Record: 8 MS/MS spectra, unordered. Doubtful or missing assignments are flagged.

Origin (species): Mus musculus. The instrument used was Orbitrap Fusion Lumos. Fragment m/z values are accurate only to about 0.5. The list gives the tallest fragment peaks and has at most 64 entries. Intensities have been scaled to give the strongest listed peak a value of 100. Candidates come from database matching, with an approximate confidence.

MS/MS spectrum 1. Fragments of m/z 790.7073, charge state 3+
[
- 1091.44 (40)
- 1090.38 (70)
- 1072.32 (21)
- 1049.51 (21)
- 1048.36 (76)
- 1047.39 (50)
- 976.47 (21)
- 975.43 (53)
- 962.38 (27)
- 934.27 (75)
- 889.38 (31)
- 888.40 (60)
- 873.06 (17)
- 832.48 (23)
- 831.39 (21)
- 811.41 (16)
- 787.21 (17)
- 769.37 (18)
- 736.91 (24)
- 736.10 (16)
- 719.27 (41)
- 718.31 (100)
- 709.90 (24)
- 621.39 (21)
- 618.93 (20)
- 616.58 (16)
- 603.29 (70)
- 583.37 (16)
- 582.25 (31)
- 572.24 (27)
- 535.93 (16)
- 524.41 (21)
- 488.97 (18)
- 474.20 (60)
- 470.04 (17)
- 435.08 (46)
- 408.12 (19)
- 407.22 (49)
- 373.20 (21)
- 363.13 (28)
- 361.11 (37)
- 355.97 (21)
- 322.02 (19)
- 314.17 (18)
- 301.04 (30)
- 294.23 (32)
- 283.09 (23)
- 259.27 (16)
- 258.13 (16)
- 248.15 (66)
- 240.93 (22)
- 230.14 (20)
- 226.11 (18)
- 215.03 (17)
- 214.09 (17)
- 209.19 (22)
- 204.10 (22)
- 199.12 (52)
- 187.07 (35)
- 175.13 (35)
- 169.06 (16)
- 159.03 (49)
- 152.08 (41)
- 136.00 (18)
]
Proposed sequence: SVNVS[Phospho]LTQEELDSGLDELSVR
Confidence: tentative
Runners-up: SVNVSLT[Phospho]QEELDSGLDELSVR, doubtful; S[Phospho]VNVSLTQEELDSGLDELSVR, doubtful
Protein match: PALM2-AKAP2 fusion protein (Pakap, O54931) | Precursor neutral mass: 2369.100 Da
Labelled peaks, taking the likeliest candidate: y6+ (718.31), y5+ (603.29), y10+ (1090.38), y4+ (474.20), y8+ (888.40), y9+ (975.43), a2+ (159.03), y6+ 13C (719.27), y10+ 13C (1091.44), y3+ (361.11), y1+ (175.13), b2+ (187.07), b6-H3PO4+ (582.25), y8+ 13C (889.38), b3+ (301.04), b3-H2O+ (283.09), y7+ (831.39), y9+ 13C (976.47), b8-H3PO4+ (811.41), b2-H2O+ (169.06), b6-H3PO4+ 13C (583.37)

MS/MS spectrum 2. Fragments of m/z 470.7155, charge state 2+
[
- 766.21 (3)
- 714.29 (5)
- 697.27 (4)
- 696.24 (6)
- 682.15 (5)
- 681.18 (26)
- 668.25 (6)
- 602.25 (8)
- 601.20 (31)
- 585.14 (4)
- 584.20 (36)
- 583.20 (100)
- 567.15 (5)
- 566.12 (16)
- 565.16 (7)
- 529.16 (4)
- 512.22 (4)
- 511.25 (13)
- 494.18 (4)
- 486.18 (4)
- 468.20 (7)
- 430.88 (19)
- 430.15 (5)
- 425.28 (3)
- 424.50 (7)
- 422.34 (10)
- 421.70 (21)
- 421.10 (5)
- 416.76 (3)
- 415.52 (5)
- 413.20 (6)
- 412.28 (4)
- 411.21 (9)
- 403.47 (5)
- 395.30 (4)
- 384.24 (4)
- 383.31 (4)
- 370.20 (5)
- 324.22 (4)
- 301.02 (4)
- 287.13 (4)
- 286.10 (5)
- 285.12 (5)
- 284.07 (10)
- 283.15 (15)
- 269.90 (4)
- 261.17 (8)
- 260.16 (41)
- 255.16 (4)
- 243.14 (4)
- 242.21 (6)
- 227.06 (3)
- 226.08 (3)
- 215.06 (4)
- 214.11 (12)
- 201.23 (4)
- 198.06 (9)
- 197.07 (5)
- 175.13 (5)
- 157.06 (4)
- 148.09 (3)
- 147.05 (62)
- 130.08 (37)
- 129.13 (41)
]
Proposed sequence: RGS[Phospho]QGDIK
Confidence: confident
Runners-up: -
Molecular formula: C34H62N13O16P | Monoisotopic mass: 939.4175 Da | Precursor mass error: -1.1 ppm | Share of listed intensity explained: 56% | Protein match: PDZ and LIM domain protein 5 (Pdlim5, Q8CI51) | Precursor neutral mass: 939.416 Da
Labelled peaks: b6-H3PO4+ (583.20), y1+ (147.05), y2+ (260.16), a1+ (129.13), b6-H3PO4+ 13C (584.20), b6+ (681.18), prec-H3PO4++ (421.70), b5+ (566.12), b3-H3PO4+ (283.15), b2+ (214.11), b4-H3PO4+ (411.21), b5-H3PO4+ (468.20), b7-H3PO4+ (696.24), b6+ 13C (682.15), b2-NH3+ (197.07), b5+ 13C (567.15)

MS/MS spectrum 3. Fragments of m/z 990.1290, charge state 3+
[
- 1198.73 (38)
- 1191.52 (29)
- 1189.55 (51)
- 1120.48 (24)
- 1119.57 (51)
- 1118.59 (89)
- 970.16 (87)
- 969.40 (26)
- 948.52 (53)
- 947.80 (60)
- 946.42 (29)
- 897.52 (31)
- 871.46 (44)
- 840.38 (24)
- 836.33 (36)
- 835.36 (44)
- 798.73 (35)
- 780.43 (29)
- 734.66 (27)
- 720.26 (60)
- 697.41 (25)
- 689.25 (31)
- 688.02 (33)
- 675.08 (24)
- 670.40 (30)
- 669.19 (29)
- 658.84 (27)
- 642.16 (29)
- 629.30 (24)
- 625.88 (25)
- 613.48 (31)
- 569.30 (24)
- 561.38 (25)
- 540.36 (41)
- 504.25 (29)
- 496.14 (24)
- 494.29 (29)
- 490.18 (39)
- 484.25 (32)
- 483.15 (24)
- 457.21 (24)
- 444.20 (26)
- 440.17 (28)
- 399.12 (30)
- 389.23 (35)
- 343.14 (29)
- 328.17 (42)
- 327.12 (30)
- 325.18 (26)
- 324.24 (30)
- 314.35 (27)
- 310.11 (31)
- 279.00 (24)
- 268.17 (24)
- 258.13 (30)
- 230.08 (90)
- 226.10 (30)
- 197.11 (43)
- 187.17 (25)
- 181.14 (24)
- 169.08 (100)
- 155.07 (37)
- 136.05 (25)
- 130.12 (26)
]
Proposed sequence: TQLAS[Phospho]WSDPTEETGPVAGILDTETLEK
Confidence: doubtful
Runners-up: TQLASWS[Phospho]DPTEETGPVAGILDTETLEK, doubtful; TQLASWSDPTEET[Phospho]GPVAGILDTETLEK, doubtful; TQLASWSDPT[Phospho]EETGPVAGILDTETLEK, doubtful
Protein match: Plectin (Plec, Q9QXS1) | Precursor neutral mass: 2967.365 Da
Labelled peaks, taking the likeliest candidate: b2+ (230.08), y10+ (1118.59), y6+ (720.26), y8+ (948.52), y10+ 13C (1119.57), y11+ (1189.55), y7+ (835.36), y4+ (490.18), y3+ (389.23), y5++ (310.11), b23-H3PO4++ (1191.52), b3+ (343.14), b8+ (969.40), b5-H3PO4+ (483.15)

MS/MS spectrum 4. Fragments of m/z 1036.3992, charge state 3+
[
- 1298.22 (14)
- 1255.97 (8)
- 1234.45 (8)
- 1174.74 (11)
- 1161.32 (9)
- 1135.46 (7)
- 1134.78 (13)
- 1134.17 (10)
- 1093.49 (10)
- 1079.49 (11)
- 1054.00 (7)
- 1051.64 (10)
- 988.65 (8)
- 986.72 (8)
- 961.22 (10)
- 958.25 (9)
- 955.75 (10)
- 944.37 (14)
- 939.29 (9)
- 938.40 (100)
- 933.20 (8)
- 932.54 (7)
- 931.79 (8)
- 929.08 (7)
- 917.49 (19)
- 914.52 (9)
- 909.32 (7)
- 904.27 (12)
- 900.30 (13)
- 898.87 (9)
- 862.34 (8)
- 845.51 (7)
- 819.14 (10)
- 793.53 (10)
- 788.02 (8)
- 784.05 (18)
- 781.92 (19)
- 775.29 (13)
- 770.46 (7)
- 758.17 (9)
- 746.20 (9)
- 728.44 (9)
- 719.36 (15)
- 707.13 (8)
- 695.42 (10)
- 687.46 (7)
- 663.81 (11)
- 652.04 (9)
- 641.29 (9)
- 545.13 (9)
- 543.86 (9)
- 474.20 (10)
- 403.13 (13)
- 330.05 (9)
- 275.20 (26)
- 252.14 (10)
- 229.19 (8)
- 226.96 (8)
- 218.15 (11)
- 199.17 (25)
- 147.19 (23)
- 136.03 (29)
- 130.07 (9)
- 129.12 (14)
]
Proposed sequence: LIEDERSDREET[Phospho]ES[Phospho]S[Phospho]EGEETAAGAGAK selected as M+1
Confidence: tentative
Runners-up: LIEDERS[Phospho]DREETES[Phospho]S[Phospho]EGEETAAGAGAK selected as M+1, doubtful; LIEDERS[Phospho]DREET[Phospho]ES[Phospho]SEGEETAAGAGAK selected as M+1, doubtful; LIEDERS[Phospho]DREET[Phospho]ESS[Phospho]EGEETAAGAGAK selected as M+1, doubtful
Protein match: Ceramide synthase 2 (Cers2, Q924Z4) | Precursor neutral mass: 3106.176 Da (M+1 peak)
Labelled peaks, taking the likeliest candidate: y3+ (275.20), a2+ (199.17), y1+ (147.19), y11-NH3+ (944.37), y9+ (775.29), y5+ (403.13), y10+ (904.27), y2+ (218.15), y14-H3PO4++ (663.81), y6+ (474.20), y11+ (961.22), b12-H3PO4++ or y15-H3PO4++ (728.44), b8+ (958.25), y7+ (545.13), b2+ (226.96), y17++ (932.54)

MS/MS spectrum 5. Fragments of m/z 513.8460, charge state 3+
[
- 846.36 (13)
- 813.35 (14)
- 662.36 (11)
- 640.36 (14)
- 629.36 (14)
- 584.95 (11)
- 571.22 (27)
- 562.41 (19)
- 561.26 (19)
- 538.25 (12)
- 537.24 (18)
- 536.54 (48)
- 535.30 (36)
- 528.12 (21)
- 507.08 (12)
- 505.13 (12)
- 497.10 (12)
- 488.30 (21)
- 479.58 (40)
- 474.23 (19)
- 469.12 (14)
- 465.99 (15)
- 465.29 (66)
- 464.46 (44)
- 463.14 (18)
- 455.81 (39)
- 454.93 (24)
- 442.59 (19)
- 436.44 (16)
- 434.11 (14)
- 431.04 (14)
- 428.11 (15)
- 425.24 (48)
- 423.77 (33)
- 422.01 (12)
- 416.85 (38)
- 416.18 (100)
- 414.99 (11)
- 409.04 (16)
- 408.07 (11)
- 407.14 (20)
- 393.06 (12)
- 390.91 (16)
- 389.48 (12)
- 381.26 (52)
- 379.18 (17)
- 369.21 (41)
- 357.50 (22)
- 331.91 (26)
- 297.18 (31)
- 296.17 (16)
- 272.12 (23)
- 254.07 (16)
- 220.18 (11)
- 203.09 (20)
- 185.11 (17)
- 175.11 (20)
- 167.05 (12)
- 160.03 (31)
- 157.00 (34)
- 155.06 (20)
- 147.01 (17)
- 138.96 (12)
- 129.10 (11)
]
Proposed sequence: SDS[Phospho]PES[Phospho]DTEREK
Confidence: fairly confident
Runners-up: S[Phospho]DSPES[Phospho]DTEREK, doubtful
Molecular formula: C53H88N16O33P2 | Monoisotopic mass: 1538.5175 Da | Precursor mass error: -0.9 ppm | Share of listed intensity explained: 19% | Protein match: Pre-mRNA-processing factor 40 homolog A (Prpf40a, Q9R1C7) | Precursor neutral mass: 1538.516 Da
Labelled peaks, taking the likeliest candidate: b4-H3PO4+ (369.21), y7-H3PO4++ (423.77), y5++ (331.91), b3-H3PO4+ (272.12), b2+ (203.09), a2+ (175.11), y4+ (561.26), y8++ (537.24), y1+ (147.01), b7-H3PO4++ or y9+++ (390.91), y7-H3PO4+ (846.36), y6++ (389.48), y1-H2O+ (129.10), y5+ (662.36)

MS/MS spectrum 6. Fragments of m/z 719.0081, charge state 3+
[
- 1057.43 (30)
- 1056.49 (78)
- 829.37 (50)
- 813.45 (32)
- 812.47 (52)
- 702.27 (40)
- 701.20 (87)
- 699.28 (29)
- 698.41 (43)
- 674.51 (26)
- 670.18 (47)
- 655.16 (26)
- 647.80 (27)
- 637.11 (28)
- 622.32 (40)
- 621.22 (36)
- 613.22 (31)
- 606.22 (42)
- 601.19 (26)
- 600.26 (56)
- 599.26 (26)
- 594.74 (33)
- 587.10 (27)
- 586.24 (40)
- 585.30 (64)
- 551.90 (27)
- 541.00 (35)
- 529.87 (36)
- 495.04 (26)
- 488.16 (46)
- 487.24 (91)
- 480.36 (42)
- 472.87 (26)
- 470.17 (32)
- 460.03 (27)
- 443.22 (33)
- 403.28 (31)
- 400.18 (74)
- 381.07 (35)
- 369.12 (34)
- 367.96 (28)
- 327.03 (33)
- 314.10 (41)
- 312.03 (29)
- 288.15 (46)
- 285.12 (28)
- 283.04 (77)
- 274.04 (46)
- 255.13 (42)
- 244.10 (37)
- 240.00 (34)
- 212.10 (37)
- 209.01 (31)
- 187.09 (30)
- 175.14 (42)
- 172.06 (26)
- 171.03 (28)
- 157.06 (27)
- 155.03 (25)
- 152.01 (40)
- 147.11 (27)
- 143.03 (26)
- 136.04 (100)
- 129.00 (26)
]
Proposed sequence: no peptide assigned
Precursor neutral mass: 2154.002 Da

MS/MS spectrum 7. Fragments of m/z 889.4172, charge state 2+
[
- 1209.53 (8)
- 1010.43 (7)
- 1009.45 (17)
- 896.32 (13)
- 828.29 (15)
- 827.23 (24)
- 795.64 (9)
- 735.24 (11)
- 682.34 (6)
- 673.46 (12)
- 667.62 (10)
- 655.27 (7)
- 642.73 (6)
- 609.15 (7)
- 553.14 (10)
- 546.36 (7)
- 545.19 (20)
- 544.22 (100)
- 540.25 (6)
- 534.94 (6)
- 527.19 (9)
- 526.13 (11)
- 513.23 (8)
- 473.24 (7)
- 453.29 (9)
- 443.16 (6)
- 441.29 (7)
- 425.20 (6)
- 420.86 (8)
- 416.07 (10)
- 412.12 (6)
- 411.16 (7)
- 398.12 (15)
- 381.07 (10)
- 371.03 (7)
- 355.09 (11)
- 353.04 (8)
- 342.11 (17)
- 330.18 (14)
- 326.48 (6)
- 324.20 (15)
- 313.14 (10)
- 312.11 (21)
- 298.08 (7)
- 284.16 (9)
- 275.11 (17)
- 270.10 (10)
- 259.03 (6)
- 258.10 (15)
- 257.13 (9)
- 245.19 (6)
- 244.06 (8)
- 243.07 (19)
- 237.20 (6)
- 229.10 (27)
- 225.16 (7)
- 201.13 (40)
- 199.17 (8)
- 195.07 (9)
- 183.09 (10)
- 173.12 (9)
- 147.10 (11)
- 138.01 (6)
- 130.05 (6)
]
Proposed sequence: EVLESILS[Phospho]PGEPGDQK
Confidence: confident
Runners-up: -
Molecular formula: C73H121N18O31P | Monoisotopic mass: 1776.8183 Da | Precursor mass error: +0.9 ppm | Share of listed intensity explained: 53% | Protein match: Phostensin (Ppp1r18, Q8BQ30) | Precursor neutral mass: 1776.820 Da
Labelled peaks: y5+ (544.22), a2+ (201.13), b2+ (229.10), y8+ (827.23), y5+ 13C (545.19), y2+ (275.11), b3+ (342.11), y10-H3PO4+ (1009.45), b3-H2O+ (324.20), y2-NH3+ (258.10), y8+ 13C (828.29), y9-H3PO4+ (896.32), y6+ (673.46), y1+ (147.10), y5-H2O+ (526.13), b4-H2O+ (453.29), y2-H2O+ (257.13), y12-H3PO4+ (1209.53), y6-H2O+ (655.27), y10-H3PO4+ 13C (1010.43), b5-H2O+ (540.25), a4+ (443.16), y1-NH3+ (130.05)

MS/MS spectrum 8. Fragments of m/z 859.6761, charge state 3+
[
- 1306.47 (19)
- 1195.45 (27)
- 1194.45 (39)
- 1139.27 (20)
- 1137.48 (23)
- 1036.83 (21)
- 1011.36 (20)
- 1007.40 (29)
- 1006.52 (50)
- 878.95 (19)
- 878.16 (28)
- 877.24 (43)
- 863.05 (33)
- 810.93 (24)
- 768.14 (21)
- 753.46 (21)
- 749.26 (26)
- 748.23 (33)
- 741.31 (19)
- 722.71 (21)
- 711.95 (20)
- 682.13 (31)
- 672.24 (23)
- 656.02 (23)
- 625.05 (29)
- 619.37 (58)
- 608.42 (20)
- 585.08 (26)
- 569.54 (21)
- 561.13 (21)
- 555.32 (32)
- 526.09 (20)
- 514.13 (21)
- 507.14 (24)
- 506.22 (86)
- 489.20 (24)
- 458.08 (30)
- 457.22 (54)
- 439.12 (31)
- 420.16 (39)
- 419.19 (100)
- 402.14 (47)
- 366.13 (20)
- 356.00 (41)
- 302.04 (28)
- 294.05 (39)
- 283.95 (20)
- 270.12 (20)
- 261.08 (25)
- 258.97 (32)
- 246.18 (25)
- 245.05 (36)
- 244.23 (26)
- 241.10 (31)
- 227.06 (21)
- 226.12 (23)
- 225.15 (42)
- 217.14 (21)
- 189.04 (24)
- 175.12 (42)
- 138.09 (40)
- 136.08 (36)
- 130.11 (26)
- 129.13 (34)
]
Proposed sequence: HSS[Phospho]YPAGTEEDEGMEEELSPFR
Confidence: leaning
Runners-up: HS[Phospho]SYPAGTEEDEGMEEELSPFR, doubtful; HSSYPAGT[Phospho]EEDEGMEEELSPFR, doubtful
Protein match: Bcl2-associated agonist of cell death (Bad, Q61337) | Precursor neutral mass: 2576.006 Da
Labelled peaks, taking the likeliest candidate: y3+ (419.19), y4+ (506.22), y5+ (619.37), y8+ (1006.52), y7+ (877.24), b2+ (225.15), y1+ (175.12), y3+ 13C (420.16), b3-H3PO4+ (294.05), y10+ (1194.45), Y immonium (136.08), y6+ (748.23), b4+ (555.32), y7++ (439.12), b7-H3PO4+ (682.13), y8+ 13C (1007.40), y7+ 13C (878.16), y10+ 13C (1195.45), y4-NH3+ (489.20), y4+ 13C (507.14), y9+ (1137.48), b13-H3PO4++ (672.24), y9++ (569.54), b18++ (1036.83), b10+ (1139.27), b13-H2O++ (711.95)